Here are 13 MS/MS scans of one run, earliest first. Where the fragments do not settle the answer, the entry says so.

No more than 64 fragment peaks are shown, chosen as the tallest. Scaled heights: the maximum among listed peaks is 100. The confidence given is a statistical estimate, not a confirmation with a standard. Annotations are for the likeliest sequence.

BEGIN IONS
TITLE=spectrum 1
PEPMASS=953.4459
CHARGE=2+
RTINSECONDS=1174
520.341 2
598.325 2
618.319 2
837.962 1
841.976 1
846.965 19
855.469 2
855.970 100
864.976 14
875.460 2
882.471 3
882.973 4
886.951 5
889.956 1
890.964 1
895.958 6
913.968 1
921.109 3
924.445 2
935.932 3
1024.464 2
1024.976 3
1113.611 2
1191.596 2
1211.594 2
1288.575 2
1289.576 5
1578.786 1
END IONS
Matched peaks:
y2 +S[+79.9663]K[+304.2071]	618.319
b8	1288.575
y2-H3PO4	520.341
b3-H3PO4	598.325
Top hit: [+304.2071]-SHS[+79.9663]PSRHDS[+79.9663]K[+304.2071]
Assignment confidence: 30%
Alternative assignments: [+304.2071]-S[+79.9663]HSPSRHDS[+79.9663]K[+304.2071] (confidence 20%); [+304.2071]-SHSPS[+79.9663]RHDS[+79.9663]K[+304.2071] (confidence 5%)
Too few site-determining ions to place the modification firmly.
Precursor neutral mass: 1904.877 Da

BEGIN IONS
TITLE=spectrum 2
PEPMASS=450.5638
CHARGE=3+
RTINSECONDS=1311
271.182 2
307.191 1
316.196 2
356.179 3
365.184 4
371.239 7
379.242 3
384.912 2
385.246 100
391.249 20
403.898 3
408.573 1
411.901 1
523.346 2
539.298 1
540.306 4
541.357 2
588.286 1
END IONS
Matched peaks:
y4	541.357
y4 2+	271.182
b6 2+	588.286
y4-H2O	523.346
b3-H3PO4 2+	356.179
b6-H3PO4 2+	539.298
Top hit: [+304.2071]-S[+79.9663]RT[+79.9663]PLRR
Assignment confidence: 90%
Mods: a TMTpro tag on the N-terminus, phosphorylation on S1 and phosphorylation on T3
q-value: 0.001
Protein match: Protein SON (Son, Q9QX47)
Precursor neutral mass: 1348.670 Da
Stretches of unproven order: S1-T3, P4-R6

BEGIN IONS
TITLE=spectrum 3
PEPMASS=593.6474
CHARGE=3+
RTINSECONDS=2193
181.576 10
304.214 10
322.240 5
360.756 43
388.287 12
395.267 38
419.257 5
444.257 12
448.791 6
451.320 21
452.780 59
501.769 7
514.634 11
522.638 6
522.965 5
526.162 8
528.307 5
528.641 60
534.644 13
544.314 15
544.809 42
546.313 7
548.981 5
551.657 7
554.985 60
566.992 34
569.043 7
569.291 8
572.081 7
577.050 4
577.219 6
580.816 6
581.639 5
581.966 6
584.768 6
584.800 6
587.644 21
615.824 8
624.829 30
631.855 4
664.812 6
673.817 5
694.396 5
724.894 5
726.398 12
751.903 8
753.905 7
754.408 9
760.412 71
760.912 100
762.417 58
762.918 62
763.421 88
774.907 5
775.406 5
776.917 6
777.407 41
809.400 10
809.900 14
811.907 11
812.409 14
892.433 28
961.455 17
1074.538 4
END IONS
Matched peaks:
y1 +K[+304.2071]	451.320
y2 2+ +R	304.214
y3 2+ +L	360.756
y4 2+ +S[+79.9663]	444.257
y5 2+ +D	501.769
b1 +[+304.2071]-N	419.257
b4 +QTE	777.407
b5 +D	892.433
b8 2+ +S[+79.9663]LR	664.812
y4-H3PO4 2+	395.267
y5-H3PO4 2+	452.780
y8-H3PO4 2+	631.855
b6-H3PO4	961.455
b7-H3PO4	1074.538
b8-H3PO4 2+	615.824
parent-H2O 3+	587.644
Top hit: [+304.2071]-NQTEDS[+79.9663]LRK[+304.2071]
Assignment confidence: 99%
Mods: a TMTpro tag on the N-terminus, phosphorylation on S6 and a TMTpro tag on K9
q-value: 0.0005
Protein match: Sarcolemmal membrane-associated protein (Slmap, Q3URD3)
Precursor neutral mass: 1777.920 Da
Stretches of unproven order: Q2-E4

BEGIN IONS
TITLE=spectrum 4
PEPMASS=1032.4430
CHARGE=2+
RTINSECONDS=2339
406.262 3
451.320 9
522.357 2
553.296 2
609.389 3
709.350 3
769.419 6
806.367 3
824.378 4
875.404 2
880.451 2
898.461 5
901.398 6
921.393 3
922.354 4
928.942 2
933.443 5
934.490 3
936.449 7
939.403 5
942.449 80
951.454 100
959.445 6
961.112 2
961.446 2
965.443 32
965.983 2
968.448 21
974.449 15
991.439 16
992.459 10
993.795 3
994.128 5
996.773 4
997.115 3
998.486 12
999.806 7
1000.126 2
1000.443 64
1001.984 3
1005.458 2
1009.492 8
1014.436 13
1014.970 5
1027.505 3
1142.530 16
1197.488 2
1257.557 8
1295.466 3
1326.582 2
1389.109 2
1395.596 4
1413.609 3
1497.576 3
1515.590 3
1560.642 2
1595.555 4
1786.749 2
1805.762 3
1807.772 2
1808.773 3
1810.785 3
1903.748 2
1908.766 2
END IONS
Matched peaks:
y1 +K[+304.2071]	451.320
y2 +A	522.357
y3 +S	609.389
y4 +C[+57.0215]	769.419
y5 +E	898.461
y6 +E	1027.505
y7 +D	1142.530
y8 +D	1257.557
b1 +[+304.2071]-T	406.262
b2 +M[+15.9949]	553.296
b5 +SS[+79.9663]D	922.354
b8 +DEE	1295.466
y5-H2O	880.451
y6-H2O	1009.492
y9-H3PO4	1326.582
y10-H3PO4	1413.609
y11-H3PO4	1560.642
b4-H3PO4	709.350
b5-H3PO4	824.378
b6-H3PO4	939.403
b8-H3PO4	1197.488
b11-H3PO4	1515.590
b11-H2O	1595.555
parent-CH4SO 2+	1000.443
Top hit: [+304.2071]-TM[+15.9949]SS[+79.9663]DDEEC[+57.0215]SAK[+304.2071]
Assignment confidence: 70%
Alternative assignments: [+304.2071]-TM[+15.9949]S[+79.9663]SDDEEC[+57.0215]SAK[+304.2071] (confidence 30%)
Too few site-determining ions to place the modification firmly.
Protein match: Integrator complex subunit 10 (Ints10, Q8K2A7)
Precursor neutral mass: 2062.871 Da

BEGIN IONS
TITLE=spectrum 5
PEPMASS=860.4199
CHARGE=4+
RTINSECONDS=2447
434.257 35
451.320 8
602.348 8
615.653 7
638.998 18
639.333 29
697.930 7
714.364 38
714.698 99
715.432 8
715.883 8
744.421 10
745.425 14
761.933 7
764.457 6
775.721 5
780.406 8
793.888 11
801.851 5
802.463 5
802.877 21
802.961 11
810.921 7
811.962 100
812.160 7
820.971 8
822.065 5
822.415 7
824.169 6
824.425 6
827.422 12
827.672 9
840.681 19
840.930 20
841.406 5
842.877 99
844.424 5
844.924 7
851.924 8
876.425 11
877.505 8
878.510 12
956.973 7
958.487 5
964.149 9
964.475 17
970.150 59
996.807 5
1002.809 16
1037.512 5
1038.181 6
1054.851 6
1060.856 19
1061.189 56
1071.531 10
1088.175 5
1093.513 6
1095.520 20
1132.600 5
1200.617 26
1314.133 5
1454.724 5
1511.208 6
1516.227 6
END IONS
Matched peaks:
y1 +K[+304.2071]	451.320
y13 2+	844.424
y15 3+ +AR	638.998
y17 3+ +PE	714.364
b1 +[+304.2071]-E	434.257
b3 +PA	602.348
b4 +I	715.432
b5 +S	802.463
b13 2+	876.425
y4-NH3	764.457
b9-H3PO4	1200.617
b13-H3PO4 2+	827.422
y15 3+ M+1	639.333
y13 2+ M+1	844.924
Top hit: [+304.2071]-EPAISS[+79.9663]QNSPEAREESSSSSNVSSRK[+304.2071]
Assignment confidence: 50%
Alternative assignments: [+304.2071]-EPAISSQNS[+79.9663]PEAREESSSSSNVSSRK[+304.2071] (confidence 30%); [+304.2071]-EPAIS[+79.9663]SQNSPEAREESSSSSNVSSRK[+304.2071] (confidence 5%)
Too few site-determining ions to place the modification firmly.
Protein match: Transcription elongation factor A protein 1 (Tcea1, P10711)
Precursor neutral mass: 3437.650 Da

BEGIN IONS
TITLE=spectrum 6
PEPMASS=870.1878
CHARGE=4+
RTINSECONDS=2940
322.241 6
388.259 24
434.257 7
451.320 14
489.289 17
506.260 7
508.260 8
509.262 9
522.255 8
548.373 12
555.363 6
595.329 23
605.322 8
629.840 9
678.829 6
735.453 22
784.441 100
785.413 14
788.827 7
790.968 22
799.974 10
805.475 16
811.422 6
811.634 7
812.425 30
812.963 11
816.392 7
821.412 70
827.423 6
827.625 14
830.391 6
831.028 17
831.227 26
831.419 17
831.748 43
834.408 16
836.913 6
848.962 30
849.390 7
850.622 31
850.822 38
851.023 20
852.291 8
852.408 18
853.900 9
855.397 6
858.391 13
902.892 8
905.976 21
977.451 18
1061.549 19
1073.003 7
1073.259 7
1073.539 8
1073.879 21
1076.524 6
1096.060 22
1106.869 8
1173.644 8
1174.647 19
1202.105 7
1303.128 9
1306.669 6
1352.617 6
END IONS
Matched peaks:
y1 +K[+304.2071]	451.320
y2 +P	548.373
y4 2+ +AR	388.259
y6 2+ +SD	489.289
y8 2+ +PD	595.329
y9 2+ +S[+79.9663]	678.829
y12 2+ +PVD	834.408
b3 +[+304.2071]-GQD	605.322
b6 +EQD	977.451
b7 +V	1076.524
b11 2+	905.976
b14 2+ +PVD	1061.549
y9-H3PO4 2+	629.840
y12-H3PO4 2+	785.413
b15-H3PO4 2+	1096.060
b17-H3PO4 2+	1202.105
b19-H3PO4 2+	1303.128
Top hit: [+304.2071]-GQDEQDVSSK[+304.2071]QPVDS[+79.9663]PDSDARPK[+304.2071]
Assignment confidence: 90%
Mods: a TMTpro tag on the N-terminus, a TMTpro tag on K10, phosphorylation on S15 and a TMTpro tag on K23
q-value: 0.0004
Protein match: Ras-related protein Rab-44 (Rab44, Q8CB87)
Precursor neutral mass: 3476.722 Da
Stretches of unproven order: G1-D3, E4-D6, S8-Q11, P12-D14, P16-D17, S18-D19, A20-R21

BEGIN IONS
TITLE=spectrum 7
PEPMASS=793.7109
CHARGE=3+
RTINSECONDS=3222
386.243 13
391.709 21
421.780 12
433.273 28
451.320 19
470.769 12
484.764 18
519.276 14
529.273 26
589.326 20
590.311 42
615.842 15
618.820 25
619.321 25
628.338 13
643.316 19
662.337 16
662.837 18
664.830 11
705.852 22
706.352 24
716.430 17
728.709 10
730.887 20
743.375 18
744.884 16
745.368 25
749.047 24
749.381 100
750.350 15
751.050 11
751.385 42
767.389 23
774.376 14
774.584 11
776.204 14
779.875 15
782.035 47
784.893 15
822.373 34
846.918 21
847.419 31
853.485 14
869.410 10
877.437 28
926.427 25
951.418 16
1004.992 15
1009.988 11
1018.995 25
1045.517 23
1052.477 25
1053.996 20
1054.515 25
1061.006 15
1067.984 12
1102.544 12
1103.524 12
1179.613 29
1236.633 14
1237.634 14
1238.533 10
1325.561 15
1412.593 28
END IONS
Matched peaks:
y6	716.430
y7 +H	853.485
y8 2+ +D	484.764
y11 +PGG	1179.613
y11 2+	590.311
y12 +G	1236.633
y12 2+	618.820
y13 2+ +S	662.337
y14 2+ +S	705.852
y18 2+	846.918
b1 +[+304.2071]-Q	433.273
b3-H3PO4	589.326
b7-H2O	951.418
b9-H3PO4	1045.517
b10-H3PO4	1102.544
y12 2+ M+1	619.321
y13 2+ M+1	662.837
y14 2+ M+1	706.352
y18 2+ M+1	847.419
y12 M+1	1237.634
Top hit: [+304.2071]-QSS[+79.9663]GPGASSGPGGDHSELIVR
Assignment confidence: 65%
Alternative assignments: [+304.2071]-QS[+79.9663]SGPGASSGPGGDHSELIVR (confidence 20%)
Too few site-determining ions to place the modification firmly.
Protein match: Isoform 2 of Elongation factor 1-delta (Eef1d, P57776-2)
Precursor neutral mass: 2378.111 Da

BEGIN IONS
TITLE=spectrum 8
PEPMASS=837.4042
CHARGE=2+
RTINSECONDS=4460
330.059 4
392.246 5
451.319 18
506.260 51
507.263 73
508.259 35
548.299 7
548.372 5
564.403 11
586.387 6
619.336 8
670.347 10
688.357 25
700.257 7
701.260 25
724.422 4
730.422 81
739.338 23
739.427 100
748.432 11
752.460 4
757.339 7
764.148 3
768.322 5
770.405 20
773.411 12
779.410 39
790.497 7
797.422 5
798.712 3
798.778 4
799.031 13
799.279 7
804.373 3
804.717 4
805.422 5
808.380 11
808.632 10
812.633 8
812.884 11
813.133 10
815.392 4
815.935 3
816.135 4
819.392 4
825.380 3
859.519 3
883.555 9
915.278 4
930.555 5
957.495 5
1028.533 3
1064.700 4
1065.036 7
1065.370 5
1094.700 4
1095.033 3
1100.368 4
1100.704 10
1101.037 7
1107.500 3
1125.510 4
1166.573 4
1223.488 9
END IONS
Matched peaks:
y1 +K[+304.2071]	451.319
y2 +L	564.403
y4 +PE	790.497
y5 +S[+79.9663]	957.495
y6 +A	1028.533
b1 +[+304.2071]-S	392.246
b8	1223.488
y5-H3PO4	859.519
y6-H3PO4	930.555
y6-NH3 2+	506.260
b3-H3PO4	548.299
b4-H3PO4	619.336
b8-H3PO4	1125.510
Top hit: [+304.2071]-SSS[+79.9663]AS[+79.9663]PELK[+304.2071]
Assignment confidence: 55%
Alternative assignments: [+304.2071]-SS[+79.9663]SAS[+79.9663]PELK[+304.2071] (confidence 40%)
Too few site-determining ions to place the modification firmly.
Protein match: Serine/arginine repetitive matrix protein 2 (Srrm2, Q8BTI8)
Precursor neutral mass: 1672.794 Da

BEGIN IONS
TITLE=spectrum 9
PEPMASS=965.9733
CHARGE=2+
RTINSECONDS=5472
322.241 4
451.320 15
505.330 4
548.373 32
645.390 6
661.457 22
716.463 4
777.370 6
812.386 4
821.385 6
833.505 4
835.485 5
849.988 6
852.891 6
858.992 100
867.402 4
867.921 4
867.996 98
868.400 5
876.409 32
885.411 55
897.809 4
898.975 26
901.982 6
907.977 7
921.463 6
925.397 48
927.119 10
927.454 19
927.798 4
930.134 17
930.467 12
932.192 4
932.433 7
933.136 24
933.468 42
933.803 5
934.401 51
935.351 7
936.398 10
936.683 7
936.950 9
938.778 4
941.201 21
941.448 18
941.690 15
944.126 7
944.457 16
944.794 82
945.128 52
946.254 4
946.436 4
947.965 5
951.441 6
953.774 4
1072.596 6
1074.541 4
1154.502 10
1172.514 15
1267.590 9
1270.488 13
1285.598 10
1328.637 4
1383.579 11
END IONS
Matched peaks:
y1 +K[+304.2071]	451.320
y2 +P	548.373
y3 +L	661.457
y5 +GD	833.505
b2 +[+304.2071]-TV	505.330
b9	1270.488
b10 +L	1383.579
y10-H3PO4	1328.637
b4-H3PO4	645.390
b5-H3PO4	812.386
b9-H3PO4	1172.514
b10-H3PO4	1285.598
Top hit: [+304.2071]-TVS[+79.9663]AS[+79.9663]STGDLPK[+304.2071]
Assignment confidence: 45%
Alternative assignments: [+304.2071]-TVS[+79.9663]ASS[+79.9663]TGDLPK[+304.2071] (confidence 20%); [+304.2071]-TVS[+79.9663]ASST[+79.9663]GDLPK[+304.2071] (confidence 15%)
Too few site-determining ions to place the modification firmly.
Protein match: SRSF protein kinase 2 (Srpk2, O54781)
Precursor neutral mass: 1929.932 Da

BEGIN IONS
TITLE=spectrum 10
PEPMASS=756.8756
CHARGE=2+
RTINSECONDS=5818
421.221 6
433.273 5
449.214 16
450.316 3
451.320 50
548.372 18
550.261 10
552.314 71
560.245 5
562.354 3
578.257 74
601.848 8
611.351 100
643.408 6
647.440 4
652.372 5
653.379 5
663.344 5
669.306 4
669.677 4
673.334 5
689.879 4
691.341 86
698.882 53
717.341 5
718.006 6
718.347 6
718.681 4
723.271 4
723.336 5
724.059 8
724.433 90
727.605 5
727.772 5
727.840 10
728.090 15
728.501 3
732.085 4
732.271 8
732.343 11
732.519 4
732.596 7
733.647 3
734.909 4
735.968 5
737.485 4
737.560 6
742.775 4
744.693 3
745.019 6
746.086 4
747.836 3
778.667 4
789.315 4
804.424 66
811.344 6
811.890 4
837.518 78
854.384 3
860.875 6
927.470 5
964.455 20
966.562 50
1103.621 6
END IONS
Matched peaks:
y1 +K[+304.2071]	451.320
y2 +C[+57.0215]	611.351
y3 +L	724.433
y4 +I	837.518
y5 +E	966.562
y6 +H	1103.621
y6 2+	552.314
y7 2+ +V	601.848
y8 2+ +T	652.372
b6	789.315
b4-H3PO4	449.214
b5-H3PO4	578.257
b6-H3PO4	691.341
b7-H3PO4	804.424
b8-H3PO4	964.455
Top hit: [+42.0106]-S[+79.9663]TVHEILC[+57.0215]K[+304.2071]
Assignment confidence: 98%
Mods: acetylation on the N-terminus, phosphorylation on S1, carbamidomethylation on C8 and a TMTpro tag on K9
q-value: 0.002
Protein match: Annexin A2 (Anxa2, P07356)
Precursor neutral mass: 1511.737 Da
Stretches of unproven order: none

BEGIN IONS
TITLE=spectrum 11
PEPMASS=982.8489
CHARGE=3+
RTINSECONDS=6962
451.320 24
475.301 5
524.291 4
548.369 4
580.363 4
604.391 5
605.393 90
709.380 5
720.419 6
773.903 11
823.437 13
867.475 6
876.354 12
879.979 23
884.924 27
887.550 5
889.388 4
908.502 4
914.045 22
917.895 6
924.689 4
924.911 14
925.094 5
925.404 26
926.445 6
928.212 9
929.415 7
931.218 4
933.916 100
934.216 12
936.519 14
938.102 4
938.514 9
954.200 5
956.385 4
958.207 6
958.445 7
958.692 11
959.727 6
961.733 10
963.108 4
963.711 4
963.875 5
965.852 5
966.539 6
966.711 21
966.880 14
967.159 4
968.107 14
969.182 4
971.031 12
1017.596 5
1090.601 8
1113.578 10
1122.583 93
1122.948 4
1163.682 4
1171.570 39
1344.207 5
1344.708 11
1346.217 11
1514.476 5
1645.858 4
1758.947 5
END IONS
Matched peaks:
y1 +K[+304.2071]	451.320
y3 +PG	605.393
y4 +D	720.419
y6 +ST	908.502
b10 2+	709.380
b11 2+ +E	773.903
b12 +V	1645.858
b12 2+	823.437
b13 +L	1758.947
b13 2+	879.979
b14 2+ +L	936.519
b18 2+	1171.570
y8-H3PO4	1090.601
b15-H3PO4 2+	971.031
b18-H3PO4 2+	1122.583
Top hit: [+304.2071]-TEQGAVLREEEVLLS[+79.9663]STDPGK[+304.2071]
Assignment confidence: 90%
Mods: a TMTpro tag on the N-terminus, phosphorylation on S15 and a TMTpro tag on K21
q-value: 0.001
Protein match: E3 ubiquitin-protein ligase RNF213 (Rnf213, E9Q555)
Precursor neutral mass: 2945.525 Da
Stretches of unproven order: T1-E10, S16-T17, P19-G20

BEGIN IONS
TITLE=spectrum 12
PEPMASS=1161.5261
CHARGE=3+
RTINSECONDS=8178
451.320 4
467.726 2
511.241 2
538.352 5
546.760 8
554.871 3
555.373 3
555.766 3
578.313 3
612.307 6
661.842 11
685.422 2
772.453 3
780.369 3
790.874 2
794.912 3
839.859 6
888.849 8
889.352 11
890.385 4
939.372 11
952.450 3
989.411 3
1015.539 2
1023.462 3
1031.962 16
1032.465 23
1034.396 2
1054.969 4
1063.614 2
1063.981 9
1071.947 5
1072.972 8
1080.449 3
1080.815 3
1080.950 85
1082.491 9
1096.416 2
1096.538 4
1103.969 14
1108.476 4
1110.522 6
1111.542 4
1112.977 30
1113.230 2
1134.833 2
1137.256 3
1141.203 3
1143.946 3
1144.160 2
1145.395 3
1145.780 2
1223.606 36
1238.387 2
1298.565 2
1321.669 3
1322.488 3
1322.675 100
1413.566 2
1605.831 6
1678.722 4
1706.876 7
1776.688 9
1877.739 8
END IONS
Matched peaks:
y1 +K[+304.2071]	451.320
y2 +S	538.352
y3 +F	685.422
y4 +S	772.453
y9	1413.566
y12 +PS[+79.9663]V	1776.688
y12 2+	888.849
y13 +T	1877.739
y13 2+	939.372
y16 2+ +PSV	1080.950
b3 +[+304.2071]-DSA	578.313
b5 +SD	780.369
b7 +TA	952.450
b9 +SA	1110.522
b10 +I	1223.606
b11 +V	1322.675
b14 +PSV	1605.831
b15 +T	1706.876
y12-H3PO4	1678.722
y12-H3PO4 2+	839.859
y13-H3PO4 2+	890.385
y16-H3PO4 2+	1031.962
y16-H2O 2+	1071.947
y12 2+ M+1	889.352
y16-H3PO4 2+ M+1	1032.465
Top hit: [+304.2071]-DSASDTASAIVPSVTPS[+79.9663]VDS[+79.9663]DDESFSK[+304.2071]
Assignment confidence: 90%
Alternative assignments: [+304.2071]-DSASDTASAIVPSVTPS[+79.9663]VDSDDES[+79.9663]FSK[+304.2071] (confidence 5%)
Too few site-determining ions to place the modification firmly.
Mods: a TMTpro tag on the N-terminus, phosphorylation on S17, phosphorylation on S20 and a TMTpro tag on K27
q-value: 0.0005
Protein match: Rab11 family-interacting protein 1 (Rab11fip1, Q9D620)
Precursor neutral mass: 3481.556 Da
Stretches of unproven order: D1-A3, S4-D5, T6-A7, S8-A9, P12-V14, P16-V18, D19-E23

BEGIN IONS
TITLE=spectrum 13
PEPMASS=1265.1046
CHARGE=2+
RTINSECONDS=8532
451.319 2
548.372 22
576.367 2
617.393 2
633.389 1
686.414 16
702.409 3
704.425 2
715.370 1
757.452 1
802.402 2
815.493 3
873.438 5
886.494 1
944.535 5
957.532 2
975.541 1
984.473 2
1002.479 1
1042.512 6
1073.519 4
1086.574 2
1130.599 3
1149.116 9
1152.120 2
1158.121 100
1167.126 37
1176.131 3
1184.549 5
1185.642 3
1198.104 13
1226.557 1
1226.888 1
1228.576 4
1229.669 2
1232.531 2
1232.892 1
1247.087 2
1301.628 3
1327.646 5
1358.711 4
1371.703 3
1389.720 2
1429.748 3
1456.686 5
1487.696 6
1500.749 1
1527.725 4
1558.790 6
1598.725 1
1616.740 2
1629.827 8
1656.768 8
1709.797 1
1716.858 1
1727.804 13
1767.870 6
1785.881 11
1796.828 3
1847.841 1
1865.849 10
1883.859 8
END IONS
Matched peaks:
y1 +K[+304.2071]	451.319
y2 +P	548.372
y3 +S[+79.9663]	715.370
y4 +S	802.402
y5 +A	873.438
y6 +E	1002.479
y7 +A	1073.519
y9 +VE	1301.628
y11 +GE	1487.696
y12 +E	1616.740
b3 +[+304.2071]-ASL	576.367
b4 +G	633.389
b7 +S[+79.9663]LE	1042.512
b9 +GE	1228.576
b10 +V	1327.646
b11 +E	1456.686
b12 +A	1527.725
b13 +E	1656.768
b14 +A	1727.804
y3-H3PO4	617.393
y4-H3PO4	704.425
y6-H2O	984.473
y7-H3PO4	975.541
y8-H2O	1184.549
y11-H3PO4	1389.720
y12-H2O	1598.725
b5-H3PO4	702.409
b6-H3PO4	815.493
b7-H3PO4	944.535
b9-H3PO4	1130.599
b10-H3PO4	1229.669
b11-H3PO4	1358.711
b12-H3PO4	1429.748
b13-H3PO4	1558.790
b14-H3PO4	1629.827
b14-H2O	1709.797
b15-H3PO4	1716.858
b15-H2O	1796.828
b16-H3PO4	1883.859
Top hit: [+304.2071]-ASLGS[+79.9663]LEGEVEAEASS[+79.9663]PK[+304.2071]
Assignment confidence: 99%
Mods: a TMTpro tag on the N-terminus, phosphorylation on S5, phosphorylation on S16 and a TMTpro tag on K18
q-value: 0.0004
Protein match: AHNAK nucleoprotein (Ahnak, E9Q616)
Precursor neutral mass: 2528.195 Da
Stretches of unproven order: A1-L3, S5-L6, G8-E9

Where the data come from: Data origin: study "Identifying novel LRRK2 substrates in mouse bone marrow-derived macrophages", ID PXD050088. This one is from Mus musculus. The study asks how the Parkinson's disease-linked LRRK2 G2019S variant, and a kinase-dead D1994A mutant, change LRRK2 substrate phosphorylation in mouse bone marrow-derived macrophages after lysosomal damage. Wild-type and mutant macrophages, untreated or treated with LLOMe, were compared by TMTpro 16-plex proteomics and phosphoproteomics with four replicates per condition. Recorded for this sample: material: bone marrow-derived macrophages. Enzyme: trypsin. Which instrument and fragmentation? Orbitrap Eclipse and CID.